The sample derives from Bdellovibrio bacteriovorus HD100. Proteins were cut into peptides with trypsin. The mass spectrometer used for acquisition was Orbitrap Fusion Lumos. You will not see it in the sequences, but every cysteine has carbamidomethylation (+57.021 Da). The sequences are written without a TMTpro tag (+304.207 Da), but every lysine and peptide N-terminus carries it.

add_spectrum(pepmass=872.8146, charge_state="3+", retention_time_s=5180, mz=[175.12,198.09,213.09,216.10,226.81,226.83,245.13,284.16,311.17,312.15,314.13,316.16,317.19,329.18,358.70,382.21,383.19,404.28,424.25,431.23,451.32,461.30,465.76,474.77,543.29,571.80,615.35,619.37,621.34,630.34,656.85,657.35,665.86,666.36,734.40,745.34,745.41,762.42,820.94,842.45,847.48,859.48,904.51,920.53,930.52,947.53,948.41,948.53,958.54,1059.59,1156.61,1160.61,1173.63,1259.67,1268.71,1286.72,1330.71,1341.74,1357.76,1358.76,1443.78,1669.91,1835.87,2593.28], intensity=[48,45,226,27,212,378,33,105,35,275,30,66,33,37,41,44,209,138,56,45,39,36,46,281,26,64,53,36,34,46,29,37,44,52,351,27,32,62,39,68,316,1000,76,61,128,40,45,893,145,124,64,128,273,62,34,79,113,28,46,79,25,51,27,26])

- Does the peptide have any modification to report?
  Nope.

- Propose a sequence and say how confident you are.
    VGGTDLTPDVAINTVPFAINAAR [0.99]

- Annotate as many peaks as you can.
  175.12 [y1+], 198.09 [internal NT-H2O], 213.09 [internal PD], 216.10 [internal NT], 245.13 [internal PF], 311.17 [internal INT-H2O], 312.15 [internal PDV], 314.13 [internal TPD], 316.16 [internal PFA], 317.19 [y3+], 329.18 [internal INT], 383.19 [internal PDVA], 404.28 [b1+], 431.23 [y4+], 461.30 [b2+], 543.29 [internal PFAIN], 615.35 [y6+], 619.37 [b4+], 734.40 [b5+], 762.42 [y7+], 842.45 [y8-NH3+], 847.48 [b6+], 859.48 [y8+], 920.53 [a7+], 930.52 [b7-H2O+], 948.53 [b7+], 958.54 [y9+], 1059.59 [y10+], 1156.61 [y11-NH3+], 1160.61 [b9+], 1173.63 [y11+], 1259.67 [b10+], 1268.71 [y12-H2O+], 1286.72 [y12+], 1330.71 [b11+], 1357.76 [y13+], 1443.78 [b12+]

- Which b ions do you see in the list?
  b1, b2, b4, b5, b6, b7, b9, b10, b11 and b12.

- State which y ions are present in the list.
  y1, y3, y4, y6, y7, y8, y9, y10, y11, y12 and y13.

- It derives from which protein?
  Cell wall surface anchor family protein (Bd3182, Q6MIH5), residues 124 to 146.